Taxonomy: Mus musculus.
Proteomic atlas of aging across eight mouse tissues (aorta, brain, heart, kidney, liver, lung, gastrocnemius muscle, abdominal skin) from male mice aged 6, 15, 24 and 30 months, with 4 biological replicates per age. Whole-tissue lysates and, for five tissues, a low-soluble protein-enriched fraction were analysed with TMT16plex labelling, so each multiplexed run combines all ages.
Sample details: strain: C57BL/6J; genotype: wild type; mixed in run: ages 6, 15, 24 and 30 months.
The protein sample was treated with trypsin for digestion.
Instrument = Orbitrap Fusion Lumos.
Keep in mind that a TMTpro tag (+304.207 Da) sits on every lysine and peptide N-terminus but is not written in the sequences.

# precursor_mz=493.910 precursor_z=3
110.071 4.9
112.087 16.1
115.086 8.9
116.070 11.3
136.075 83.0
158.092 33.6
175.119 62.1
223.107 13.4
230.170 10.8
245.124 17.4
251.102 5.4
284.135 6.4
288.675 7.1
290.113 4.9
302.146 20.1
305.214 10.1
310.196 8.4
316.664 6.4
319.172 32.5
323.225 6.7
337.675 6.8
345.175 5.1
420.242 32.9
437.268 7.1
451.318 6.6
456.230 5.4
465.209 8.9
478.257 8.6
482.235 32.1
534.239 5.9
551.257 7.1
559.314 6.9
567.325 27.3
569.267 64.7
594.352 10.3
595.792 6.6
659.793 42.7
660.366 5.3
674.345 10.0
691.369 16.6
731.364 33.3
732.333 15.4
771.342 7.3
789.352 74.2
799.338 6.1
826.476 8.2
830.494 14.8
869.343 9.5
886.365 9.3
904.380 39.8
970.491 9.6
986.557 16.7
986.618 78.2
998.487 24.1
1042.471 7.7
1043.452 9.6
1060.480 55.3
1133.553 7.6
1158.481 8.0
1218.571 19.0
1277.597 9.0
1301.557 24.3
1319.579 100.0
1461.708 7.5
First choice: DRDGYSYGSR
Match confidence: 99%
Could also be: none
Modifications: only the fixed ones
Theoretical neutral mass: 1478.7075 Da
Bonds covered: 9 of 9
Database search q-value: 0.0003
From protein: Serine/arginine-rich splicing factor 6 (Srsf6, Q3TWW8)
Position in protein: 76-85
Protein's organism: Mus musculus
Neutral mass: 1478.708 Da
Order not shown by the fragments: none
Peak annotations:
ion	m/z
immonium R-NH3	112.087
immonium Y	136.075
y1-NH3+	158.092
y1+	175.119
internal-YS-CO	223.107
y2-NH3+	245.124
internal-YS	251.102
b2++	288.675
y3-NH3+	302.146
tag ion	305.214
y3+	319.172
b3-NH3++	337.675
b1+	420.242
b5++	456.230
y4-NH3+	465.209
y4+	482.235
y5-H2O+	551.257
b2-NH3+	559.314
y5+	569.267
b3-NH3+	674.345
b3+	691.369
b4-NH3+	731.364
y6+	732.333
y7-H2O+	771.342
y7+	789.352
y8-H2O+	886.365
y8+	904.380
a6+	970.491
b6+	998.487
y9-H2O+	1042.471
y9-NH3+	1043.452
y9+	1060.480
b8+	1218.571